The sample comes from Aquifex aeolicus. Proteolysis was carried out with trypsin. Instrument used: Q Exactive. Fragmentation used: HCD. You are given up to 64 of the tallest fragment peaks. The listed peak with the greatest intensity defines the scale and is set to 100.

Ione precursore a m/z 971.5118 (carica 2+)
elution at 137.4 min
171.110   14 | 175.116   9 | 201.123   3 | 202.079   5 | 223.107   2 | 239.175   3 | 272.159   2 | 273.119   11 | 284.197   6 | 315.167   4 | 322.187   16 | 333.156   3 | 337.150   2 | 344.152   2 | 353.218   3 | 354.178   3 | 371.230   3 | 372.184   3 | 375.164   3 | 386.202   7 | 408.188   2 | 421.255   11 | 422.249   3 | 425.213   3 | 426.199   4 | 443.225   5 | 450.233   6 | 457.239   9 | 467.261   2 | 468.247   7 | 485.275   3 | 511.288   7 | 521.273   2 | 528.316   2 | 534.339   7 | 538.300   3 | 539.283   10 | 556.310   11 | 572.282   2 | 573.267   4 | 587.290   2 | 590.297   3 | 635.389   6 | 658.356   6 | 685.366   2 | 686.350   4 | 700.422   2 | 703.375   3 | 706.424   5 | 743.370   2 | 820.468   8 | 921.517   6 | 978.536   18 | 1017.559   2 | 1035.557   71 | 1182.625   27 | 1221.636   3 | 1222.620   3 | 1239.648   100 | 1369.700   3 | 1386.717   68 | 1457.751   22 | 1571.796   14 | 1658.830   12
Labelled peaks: 322.187 -> y2; 421.255 -> y3; 534.339 -> y4; 635.389 -> y5; 706.424 -> y6; 820.468 -> y7; 921.517 -> y8; 978.536 -> y9; 1035.557 -> y10; 1182.625 -> y11; 1239.648 -> y12; 1386.717 -> y13; 1457.751 -> y14; 1571.796 -> y15; 1658.830 -> y16; 284.197 -> b3; 371.230 -> b4; 485.275 -> b5; 556.310 -> b6; 703.375 -> b7; 1221.636 -> y12-H2O; 1222.620 -> y12-NH3; 1369.700 -> y13-NH3; 353.218 -> b4-H2O; 467.261 -> b5-H2O; 468.247 -> b5-NH3; 538.300 -> b6-H2O; 539.283 -> b6-NH3; 685.366 -> b7-H2O; 686.350 -> b7-NH3; 743.370 -> b8-NH3; 528.316 -> a6; 201.123 -> LS internal; 272.159 -> ALS internal; 273.119 -> SNA internal; 315.167 -> LSN internal; 333.156 -> NAF internal; 386.202 -> ALSN internal
Potential peptides:
- VALSNAFGFGGTNATLVFR [99%]
Chemical formula: C89H136N24O25; Precursor mass error: -0.9 ppm; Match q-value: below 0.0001; Source protein: 3-oxoacyl-[acyl-carrier-protein] synthase 2 (fabF, O67612); Protein positions: 393-411; Protein's organism: Aquifex aeolicus; Precursor neutral mass: 1941.009 Da; Order not fixed by the main ion series: V1-L3, F18-R19